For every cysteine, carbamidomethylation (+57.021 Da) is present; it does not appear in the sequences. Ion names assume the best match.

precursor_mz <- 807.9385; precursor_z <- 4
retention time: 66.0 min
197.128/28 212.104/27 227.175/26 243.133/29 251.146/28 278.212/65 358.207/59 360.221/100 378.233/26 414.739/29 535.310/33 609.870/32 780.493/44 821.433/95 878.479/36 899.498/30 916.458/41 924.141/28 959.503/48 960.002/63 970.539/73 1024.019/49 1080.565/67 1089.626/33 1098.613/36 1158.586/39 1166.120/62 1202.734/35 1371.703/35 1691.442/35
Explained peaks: 916.458 -> y9; 1158.586 -> y11 +EL; 821.433 -> y16^2; 959.503 -> y18^2 +YL; 1024.019 -> y19^2 +E; 1080.565 -> y20^2 +L; 899.498 -> b10; 970.539 -> b11 +A; 960.002 -> y18^2 isotope
Proposed sequence: VGAGAPVYLAAVLEYLAAEVLELAGNAARDNK
Est. probability: 90%
Not ruled out: none
Modified residues: none
Chemical formula: C145H234N38O45
Calculated mass: 3227.7190 Da
Precursor mass error: +1.8 ppm
Share of listed intensity explained: 38%
Bond coverage: 8 of 31
Precursor neutral mass: 3227.725 Da

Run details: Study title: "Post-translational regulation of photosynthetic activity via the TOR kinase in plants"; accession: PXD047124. Sample origin: Nicotiana benthamiana. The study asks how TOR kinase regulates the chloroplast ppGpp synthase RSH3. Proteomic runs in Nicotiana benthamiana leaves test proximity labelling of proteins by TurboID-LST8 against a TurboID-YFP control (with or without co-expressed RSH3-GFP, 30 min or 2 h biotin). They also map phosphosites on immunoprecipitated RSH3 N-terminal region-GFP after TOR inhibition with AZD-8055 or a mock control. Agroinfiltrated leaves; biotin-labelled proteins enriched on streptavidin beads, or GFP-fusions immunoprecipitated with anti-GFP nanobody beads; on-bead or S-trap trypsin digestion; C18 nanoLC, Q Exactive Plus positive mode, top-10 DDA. Experimental condition: material: leaf. Enzymatic digestion was performed using trypsin. Method used for fragmentation: HCD.